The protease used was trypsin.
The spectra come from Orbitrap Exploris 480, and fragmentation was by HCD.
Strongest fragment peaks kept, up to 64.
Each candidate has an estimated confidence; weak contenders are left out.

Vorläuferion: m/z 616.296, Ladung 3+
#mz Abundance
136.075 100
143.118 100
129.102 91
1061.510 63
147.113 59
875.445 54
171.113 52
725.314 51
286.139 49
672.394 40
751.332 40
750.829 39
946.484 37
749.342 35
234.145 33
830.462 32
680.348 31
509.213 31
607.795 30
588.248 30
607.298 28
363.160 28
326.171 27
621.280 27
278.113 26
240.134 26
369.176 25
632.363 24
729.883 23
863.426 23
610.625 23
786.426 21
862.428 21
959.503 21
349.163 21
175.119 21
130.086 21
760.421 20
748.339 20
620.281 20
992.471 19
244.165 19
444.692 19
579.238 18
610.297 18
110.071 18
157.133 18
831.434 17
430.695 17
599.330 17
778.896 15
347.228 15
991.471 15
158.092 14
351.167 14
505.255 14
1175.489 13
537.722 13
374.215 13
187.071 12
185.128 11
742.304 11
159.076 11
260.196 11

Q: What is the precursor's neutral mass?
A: First m/z − 1.00728, then × 3: 1845.866 Da.

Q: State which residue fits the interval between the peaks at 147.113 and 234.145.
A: Between the peaks lies a gap of 87.032, matching serine (S), for which the residue mass is 87.032.

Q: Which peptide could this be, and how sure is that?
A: NAMRDHYEGTPLDISK
Confidence: 0.99

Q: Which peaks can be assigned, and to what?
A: imm(H) (110.071), y1-H2O (129.102), y1-NH3 (130.086), imm(Y) (136.075), y1 (147.113), a2 (158.092), y2 (234.145), internal-PLD (326.171), y3 (347.228), b6++ (363.160), b7++ (444.692), b8++ (509.213), b9++ (537.722), b10-H2O++ (579.238), precursor-H2O+++ (610.297), precursor-NH3+++ (610.625), y6 (672.394), b6 (725.314), b13++ (750.829), b13++ isotope (751.332), y8 (830.462), y9 (959.503), b10 (1175.489)

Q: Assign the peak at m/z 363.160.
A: Ion b6++ is the peak at m/z 363.160: the first 6 residues (NAMRDH), charge 2+.

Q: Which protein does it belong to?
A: Dipeptidase (pepDA, A0A6N2W284, Bacteroides intestinalis), residues 300 to 315 (not unique: other genes encoding it, 6).

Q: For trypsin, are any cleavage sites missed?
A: Yes, 1; the enzyme did not cut after R4.

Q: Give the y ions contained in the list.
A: y1, y2, y3, y6, y8 and y9.